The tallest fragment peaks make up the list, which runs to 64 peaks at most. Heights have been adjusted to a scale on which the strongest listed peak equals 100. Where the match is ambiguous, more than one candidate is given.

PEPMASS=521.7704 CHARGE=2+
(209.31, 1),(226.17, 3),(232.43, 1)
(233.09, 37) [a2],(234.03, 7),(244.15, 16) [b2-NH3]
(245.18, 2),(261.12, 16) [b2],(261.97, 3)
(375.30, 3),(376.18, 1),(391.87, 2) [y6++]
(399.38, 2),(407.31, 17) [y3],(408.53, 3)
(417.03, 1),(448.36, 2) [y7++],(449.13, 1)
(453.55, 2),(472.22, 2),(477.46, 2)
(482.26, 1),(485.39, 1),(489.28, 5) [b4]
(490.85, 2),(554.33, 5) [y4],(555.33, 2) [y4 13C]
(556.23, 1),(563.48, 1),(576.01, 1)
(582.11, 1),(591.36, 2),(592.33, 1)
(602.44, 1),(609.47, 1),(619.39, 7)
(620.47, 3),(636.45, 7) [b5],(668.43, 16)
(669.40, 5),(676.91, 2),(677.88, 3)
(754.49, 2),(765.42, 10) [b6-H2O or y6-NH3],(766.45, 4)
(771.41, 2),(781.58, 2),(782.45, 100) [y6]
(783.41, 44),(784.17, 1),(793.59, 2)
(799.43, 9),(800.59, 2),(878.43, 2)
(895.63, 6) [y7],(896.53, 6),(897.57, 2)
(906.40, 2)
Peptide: FIDLM[+15.9949]FAK[+42.0106]
Confidence in the match: very high
Theoretical neutral mass: 1041.5205 Da; Mass error: +5.5 ppm; Intensity explained: 58%; Cleavages seen: 4 of 7; Neutral mass: 1041.526 Da

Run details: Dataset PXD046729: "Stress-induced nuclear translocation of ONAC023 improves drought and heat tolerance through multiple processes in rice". Sampled organism(s): Oryza sativa. The study asks how the rice NAC transcription factor ONAC023 is moved into the nucleus under drought and heat stress. Anti-FLAG immunoprecipitation followed by mass spectrometry was done on seedlings of a line overexpressing FLAG-tagged ONAC023 and on wild-type seedlings, after drought or heat stress, in two repeats, to find interacting proteins. The sample: strain: Zhonghua 11 (japonica); material: seedlings; extract: anti-FLAG immunoprecipitation, in-gel trypsin digest. Instrument | LTQ Orbitrap Velos. Fragment masses are of low resolution, good to about 0.5 m/z.